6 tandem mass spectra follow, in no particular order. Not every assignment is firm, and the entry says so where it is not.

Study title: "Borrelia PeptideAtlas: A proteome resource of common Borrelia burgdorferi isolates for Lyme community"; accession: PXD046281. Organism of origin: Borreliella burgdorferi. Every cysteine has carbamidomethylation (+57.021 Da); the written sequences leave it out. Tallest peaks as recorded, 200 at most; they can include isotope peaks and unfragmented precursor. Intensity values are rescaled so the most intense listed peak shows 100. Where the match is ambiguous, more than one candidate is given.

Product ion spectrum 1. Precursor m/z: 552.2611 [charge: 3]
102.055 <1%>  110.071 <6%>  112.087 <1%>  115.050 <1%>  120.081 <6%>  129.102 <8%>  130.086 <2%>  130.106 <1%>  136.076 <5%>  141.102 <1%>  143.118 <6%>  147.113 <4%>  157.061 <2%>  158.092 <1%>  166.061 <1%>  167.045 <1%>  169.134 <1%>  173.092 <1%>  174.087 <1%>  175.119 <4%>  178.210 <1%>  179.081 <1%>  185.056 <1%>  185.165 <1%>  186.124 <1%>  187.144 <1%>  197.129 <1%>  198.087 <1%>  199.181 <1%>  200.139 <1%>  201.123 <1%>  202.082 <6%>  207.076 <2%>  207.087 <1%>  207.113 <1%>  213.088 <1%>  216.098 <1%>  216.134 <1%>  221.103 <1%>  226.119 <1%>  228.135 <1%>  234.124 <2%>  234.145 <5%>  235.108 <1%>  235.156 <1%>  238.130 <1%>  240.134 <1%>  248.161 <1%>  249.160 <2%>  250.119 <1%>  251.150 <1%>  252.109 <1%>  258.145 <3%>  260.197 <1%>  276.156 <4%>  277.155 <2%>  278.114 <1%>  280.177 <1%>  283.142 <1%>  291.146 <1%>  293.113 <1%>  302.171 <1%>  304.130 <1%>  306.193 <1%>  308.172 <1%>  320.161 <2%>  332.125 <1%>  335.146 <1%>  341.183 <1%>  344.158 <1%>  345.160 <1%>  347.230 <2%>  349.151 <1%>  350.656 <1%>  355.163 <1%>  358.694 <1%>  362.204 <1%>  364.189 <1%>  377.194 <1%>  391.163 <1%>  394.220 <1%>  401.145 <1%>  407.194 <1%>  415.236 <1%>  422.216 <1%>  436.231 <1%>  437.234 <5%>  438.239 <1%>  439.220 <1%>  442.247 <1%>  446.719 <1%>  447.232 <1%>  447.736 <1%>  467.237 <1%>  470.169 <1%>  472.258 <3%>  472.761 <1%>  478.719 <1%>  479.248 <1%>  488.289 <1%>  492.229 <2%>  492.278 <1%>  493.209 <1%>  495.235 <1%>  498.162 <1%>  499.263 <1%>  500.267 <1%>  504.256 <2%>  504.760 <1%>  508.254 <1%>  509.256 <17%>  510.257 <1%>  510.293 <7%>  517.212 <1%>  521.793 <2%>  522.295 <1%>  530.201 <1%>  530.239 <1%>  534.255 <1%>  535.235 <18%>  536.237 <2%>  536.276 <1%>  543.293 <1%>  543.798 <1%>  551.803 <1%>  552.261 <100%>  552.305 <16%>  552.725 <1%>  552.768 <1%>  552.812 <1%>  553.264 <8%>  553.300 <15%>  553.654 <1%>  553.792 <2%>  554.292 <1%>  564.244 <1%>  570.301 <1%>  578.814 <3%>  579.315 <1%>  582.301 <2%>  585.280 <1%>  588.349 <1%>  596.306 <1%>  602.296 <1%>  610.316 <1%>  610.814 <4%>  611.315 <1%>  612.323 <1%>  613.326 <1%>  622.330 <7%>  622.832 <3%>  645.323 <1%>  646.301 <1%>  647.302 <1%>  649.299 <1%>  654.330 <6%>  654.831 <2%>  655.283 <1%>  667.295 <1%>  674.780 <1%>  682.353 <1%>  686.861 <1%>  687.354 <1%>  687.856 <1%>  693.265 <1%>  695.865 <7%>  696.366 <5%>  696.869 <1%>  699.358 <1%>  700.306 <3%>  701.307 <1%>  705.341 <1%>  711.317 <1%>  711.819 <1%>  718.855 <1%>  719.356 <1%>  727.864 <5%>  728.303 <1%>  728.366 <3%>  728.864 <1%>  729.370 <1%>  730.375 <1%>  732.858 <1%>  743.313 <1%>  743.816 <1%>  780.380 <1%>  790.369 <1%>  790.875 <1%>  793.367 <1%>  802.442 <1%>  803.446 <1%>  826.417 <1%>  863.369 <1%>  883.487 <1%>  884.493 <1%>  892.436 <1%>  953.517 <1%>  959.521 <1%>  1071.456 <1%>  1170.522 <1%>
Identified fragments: none
Likeliest peptide: unidentified

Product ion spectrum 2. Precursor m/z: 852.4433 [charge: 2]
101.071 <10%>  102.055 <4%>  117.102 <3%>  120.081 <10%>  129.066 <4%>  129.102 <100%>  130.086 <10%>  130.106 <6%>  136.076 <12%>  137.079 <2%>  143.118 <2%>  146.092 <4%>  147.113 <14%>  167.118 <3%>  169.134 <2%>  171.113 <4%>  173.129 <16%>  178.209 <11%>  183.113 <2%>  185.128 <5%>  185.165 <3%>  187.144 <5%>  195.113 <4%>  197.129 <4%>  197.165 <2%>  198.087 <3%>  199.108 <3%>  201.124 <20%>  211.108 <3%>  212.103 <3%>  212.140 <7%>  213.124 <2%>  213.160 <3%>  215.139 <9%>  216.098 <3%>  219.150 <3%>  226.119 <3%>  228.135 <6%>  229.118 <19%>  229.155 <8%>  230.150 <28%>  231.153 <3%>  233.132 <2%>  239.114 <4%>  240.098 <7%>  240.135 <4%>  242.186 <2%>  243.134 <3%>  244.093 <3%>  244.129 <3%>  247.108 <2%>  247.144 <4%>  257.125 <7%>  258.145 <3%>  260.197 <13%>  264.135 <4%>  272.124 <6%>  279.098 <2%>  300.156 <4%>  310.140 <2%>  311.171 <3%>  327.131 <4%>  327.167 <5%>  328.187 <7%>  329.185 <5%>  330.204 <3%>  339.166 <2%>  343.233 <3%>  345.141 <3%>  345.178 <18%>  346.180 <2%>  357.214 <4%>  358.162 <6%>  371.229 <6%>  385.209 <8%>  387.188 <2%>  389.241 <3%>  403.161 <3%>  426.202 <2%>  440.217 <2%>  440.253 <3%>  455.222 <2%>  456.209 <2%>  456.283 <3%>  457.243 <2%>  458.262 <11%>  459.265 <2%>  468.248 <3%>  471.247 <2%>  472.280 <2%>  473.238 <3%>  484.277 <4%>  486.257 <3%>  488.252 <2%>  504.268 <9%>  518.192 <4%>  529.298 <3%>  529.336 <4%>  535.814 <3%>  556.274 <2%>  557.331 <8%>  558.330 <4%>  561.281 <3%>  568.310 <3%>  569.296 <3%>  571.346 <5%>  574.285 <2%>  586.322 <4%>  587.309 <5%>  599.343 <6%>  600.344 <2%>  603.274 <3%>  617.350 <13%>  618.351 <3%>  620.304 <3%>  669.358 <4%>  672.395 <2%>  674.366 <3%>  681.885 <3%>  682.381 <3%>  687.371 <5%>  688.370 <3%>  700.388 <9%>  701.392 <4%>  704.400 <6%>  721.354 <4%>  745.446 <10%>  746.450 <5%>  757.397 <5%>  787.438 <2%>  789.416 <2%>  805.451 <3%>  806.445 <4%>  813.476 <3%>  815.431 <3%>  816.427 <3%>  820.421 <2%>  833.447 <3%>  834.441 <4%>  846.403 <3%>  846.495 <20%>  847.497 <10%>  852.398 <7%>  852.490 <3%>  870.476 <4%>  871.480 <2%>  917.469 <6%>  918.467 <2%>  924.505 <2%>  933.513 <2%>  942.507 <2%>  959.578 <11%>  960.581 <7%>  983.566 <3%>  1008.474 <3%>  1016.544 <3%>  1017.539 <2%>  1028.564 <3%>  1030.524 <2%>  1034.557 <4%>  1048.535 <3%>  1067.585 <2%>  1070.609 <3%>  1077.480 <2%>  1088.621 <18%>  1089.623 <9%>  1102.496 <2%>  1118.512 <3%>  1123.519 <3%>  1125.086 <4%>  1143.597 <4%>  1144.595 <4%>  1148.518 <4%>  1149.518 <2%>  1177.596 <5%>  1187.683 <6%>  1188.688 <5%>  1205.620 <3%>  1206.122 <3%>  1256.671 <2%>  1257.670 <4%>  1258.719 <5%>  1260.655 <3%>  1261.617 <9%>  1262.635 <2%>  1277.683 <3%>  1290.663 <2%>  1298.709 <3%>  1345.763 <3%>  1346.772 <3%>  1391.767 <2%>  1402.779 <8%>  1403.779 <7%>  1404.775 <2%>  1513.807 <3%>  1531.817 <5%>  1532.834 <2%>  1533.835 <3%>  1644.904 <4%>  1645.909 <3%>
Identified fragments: none
Likeliest peptide: no reliable match

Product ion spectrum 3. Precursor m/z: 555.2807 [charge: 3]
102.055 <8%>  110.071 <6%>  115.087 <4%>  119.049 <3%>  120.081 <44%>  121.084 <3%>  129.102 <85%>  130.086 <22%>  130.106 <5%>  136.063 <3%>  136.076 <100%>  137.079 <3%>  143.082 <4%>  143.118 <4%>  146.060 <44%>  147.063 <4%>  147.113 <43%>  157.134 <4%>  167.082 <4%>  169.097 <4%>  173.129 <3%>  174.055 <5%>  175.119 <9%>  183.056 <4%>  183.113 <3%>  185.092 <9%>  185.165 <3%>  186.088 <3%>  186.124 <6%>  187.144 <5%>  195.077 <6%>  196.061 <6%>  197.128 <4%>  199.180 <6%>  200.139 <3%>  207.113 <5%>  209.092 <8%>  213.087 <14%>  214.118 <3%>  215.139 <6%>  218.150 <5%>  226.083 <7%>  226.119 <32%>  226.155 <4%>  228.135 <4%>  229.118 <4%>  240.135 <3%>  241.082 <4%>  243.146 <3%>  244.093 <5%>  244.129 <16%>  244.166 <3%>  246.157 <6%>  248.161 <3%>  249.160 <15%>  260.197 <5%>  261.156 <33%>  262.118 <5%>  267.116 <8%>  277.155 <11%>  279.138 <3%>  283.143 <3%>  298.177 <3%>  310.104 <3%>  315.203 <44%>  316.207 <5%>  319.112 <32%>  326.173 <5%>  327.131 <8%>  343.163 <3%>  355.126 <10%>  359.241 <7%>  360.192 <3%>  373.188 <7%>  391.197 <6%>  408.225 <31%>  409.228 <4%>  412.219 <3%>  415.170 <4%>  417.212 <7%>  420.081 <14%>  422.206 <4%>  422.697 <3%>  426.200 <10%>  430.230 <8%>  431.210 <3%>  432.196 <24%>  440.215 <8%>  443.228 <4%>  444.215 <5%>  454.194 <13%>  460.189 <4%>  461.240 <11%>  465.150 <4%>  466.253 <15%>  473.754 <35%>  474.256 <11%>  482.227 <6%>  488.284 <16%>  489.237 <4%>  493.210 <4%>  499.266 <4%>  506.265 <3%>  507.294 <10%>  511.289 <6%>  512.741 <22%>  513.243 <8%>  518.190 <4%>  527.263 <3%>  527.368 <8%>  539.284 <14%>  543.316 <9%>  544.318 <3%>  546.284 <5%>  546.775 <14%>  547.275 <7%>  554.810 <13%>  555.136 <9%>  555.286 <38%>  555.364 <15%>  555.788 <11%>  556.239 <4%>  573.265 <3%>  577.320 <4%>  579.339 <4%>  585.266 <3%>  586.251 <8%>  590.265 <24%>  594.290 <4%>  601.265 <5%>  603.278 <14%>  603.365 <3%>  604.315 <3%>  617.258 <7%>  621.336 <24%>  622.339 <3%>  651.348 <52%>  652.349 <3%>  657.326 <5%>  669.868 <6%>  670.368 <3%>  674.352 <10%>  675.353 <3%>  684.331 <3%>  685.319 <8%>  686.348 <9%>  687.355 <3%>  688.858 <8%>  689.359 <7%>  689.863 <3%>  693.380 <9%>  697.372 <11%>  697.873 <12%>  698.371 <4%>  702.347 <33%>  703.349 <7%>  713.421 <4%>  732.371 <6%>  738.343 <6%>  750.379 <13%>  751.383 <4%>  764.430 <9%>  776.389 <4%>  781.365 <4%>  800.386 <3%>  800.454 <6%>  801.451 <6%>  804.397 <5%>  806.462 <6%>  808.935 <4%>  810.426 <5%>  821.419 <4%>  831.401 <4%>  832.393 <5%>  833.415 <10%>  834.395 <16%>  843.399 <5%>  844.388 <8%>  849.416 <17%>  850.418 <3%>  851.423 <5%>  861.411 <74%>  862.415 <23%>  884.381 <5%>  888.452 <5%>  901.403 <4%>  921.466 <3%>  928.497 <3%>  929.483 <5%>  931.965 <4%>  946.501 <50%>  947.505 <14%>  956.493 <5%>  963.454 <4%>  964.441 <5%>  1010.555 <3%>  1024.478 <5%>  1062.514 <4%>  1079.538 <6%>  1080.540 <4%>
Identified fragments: none
Likeliest peptide: unknown

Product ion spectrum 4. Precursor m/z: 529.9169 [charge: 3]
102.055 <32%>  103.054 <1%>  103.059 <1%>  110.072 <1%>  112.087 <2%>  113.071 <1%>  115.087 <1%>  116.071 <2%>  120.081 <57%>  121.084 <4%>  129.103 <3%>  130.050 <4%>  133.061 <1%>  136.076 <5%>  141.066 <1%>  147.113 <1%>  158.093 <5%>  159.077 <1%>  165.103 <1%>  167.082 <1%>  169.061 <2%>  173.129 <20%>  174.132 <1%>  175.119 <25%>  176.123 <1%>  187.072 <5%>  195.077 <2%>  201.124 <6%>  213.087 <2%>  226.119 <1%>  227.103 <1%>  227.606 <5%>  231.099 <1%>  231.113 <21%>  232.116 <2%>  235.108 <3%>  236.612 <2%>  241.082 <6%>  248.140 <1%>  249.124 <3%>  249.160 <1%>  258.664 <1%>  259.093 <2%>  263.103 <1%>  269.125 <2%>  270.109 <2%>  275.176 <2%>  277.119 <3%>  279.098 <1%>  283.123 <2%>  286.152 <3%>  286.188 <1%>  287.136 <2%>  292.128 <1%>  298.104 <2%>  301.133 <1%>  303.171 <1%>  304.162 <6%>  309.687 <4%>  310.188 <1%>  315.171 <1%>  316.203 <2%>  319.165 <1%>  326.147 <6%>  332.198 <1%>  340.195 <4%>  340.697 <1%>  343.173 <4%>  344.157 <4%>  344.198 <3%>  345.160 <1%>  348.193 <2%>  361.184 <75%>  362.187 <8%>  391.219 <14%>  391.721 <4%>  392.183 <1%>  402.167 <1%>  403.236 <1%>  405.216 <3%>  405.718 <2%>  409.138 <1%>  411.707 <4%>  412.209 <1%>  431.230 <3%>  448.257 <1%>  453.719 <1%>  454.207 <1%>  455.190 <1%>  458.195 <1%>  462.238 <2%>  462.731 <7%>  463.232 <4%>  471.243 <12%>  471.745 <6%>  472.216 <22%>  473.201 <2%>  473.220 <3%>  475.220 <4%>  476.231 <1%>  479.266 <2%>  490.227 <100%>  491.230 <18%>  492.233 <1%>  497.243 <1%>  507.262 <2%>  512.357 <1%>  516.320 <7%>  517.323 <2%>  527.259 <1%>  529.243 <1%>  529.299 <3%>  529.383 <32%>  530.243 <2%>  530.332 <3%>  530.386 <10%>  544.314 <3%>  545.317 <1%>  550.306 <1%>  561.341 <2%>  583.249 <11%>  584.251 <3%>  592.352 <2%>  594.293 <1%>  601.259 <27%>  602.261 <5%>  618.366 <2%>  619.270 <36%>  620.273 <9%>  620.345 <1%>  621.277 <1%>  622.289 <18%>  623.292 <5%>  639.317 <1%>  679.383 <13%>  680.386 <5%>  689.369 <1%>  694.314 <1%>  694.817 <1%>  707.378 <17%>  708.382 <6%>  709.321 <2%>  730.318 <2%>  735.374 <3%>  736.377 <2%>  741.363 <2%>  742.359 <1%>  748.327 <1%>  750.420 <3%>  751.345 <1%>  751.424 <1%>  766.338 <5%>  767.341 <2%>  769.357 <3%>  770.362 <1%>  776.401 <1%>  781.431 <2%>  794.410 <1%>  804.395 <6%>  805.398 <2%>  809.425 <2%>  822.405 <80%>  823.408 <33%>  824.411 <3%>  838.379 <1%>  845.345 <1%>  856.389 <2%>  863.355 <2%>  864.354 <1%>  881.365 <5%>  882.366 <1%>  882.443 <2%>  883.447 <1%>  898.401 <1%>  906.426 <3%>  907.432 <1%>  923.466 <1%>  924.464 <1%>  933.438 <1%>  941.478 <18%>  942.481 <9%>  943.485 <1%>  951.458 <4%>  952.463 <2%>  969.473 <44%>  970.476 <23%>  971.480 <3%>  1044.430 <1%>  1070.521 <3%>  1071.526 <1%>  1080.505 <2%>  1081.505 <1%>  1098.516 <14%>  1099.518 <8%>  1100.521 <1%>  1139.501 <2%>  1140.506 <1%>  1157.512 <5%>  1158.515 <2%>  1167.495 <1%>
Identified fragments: none
Likeliest peptide: no peptide assigned

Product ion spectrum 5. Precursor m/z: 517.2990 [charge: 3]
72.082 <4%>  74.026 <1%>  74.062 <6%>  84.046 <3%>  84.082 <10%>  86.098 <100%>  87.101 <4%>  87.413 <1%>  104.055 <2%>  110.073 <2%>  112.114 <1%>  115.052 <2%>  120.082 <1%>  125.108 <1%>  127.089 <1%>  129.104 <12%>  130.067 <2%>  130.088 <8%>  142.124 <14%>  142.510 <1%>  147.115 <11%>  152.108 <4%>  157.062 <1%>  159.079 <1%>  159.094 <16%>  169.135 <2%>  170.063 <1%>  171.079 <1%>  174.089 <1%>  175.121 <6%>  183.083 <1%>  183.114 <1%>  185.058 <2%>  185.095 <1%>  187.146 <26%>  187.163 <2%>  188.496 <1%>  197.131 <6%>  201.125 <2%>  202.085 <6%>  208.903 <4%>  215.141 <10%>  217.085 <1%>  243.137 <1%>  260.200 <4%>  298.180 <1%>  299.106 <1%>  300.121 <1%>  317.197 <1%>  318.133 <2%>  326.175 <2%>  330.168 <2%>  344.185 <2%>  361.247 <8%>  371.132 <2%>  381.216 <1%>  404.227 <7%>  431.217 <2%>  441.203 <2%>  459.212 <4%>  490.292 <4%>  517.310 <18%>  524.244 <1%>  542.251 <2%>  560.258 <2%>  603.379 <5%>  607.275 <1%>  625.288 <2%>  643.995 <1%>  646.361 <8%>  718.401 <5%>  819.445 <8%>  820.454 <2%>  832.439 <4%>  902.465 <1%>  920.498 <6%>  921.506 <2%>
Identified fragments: none
Likeliest peptide: no peptide assigned

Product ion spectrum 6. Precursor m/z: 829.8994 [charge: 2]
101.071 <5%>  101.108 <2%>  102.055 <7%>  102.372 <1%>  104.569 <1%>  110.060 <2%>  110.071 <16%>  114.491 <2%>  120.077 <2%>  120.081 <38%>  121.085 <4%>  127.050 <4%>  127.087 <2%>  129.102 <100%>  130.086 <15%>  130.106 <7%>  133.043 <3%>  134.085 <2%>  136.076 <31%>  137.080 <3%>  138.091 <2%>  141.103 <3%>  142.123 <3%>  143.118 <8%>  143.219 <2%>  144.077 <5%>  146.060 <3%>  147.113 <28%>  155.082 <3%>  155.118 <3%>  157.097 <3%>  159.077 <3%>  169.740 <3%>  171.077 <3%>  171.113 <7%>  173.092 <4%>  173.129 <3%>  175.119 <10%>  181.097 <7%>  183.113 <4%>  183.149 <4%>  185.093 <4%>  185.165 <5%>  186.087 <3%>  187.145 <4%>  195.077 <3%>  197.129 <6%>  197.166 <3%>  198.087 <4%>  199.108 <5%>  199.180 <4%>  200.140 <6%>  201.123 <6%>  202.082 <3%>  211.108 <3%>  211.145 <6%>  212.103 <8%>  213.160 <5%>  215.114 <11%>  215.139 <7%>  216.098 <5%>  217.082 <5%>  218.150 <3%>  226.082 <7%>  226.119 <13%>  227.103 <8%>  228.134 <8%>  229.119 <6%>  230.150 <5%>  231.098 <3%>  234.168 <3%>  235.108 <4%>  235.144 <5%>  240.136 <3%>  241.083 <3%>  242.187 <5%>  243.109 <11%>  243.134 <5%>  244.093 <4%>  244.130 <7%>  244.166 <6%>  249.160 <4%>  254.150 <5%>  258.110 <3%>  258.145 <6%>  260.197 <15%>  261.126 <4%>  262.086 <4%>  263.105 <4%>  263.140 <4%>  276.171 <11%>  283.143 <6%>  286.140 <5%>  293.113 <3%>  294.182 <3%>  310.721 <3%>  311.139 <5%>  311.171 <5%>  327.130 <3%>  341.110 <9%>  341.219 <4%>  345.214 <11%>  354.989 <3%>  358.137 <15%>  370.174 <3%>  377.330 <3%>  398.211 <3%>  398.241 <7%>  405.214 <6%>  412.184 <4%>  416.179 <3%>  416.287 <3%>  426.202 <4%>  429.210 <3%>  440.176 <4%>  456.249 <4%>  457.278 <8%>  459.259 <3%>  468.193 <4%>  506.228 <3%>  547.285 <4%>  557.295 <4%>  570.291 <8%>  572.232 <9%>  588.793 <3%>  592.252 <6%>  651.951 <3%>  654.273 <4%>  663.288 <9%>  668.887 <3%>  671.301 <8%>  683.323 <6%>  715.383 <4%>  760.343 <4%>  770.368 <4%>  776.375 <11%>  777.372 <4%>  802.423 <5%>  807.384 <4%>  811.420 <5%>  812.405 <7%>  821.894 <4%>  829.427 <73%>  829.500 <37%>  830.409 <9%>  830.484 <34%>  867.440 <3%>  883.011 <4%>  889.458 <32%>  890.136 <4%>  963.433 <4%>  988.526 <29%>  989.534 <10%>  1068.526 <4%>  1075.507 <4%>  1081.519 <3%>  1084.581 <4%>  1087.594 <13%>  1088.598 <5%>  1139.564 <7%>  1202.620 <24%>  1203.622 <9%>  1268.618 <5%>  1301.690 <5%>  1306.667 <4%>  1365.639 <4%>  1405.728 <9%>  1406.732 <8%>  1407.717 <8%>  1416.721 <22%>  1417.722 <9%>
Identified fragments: none
Likeliest peptide: unassigned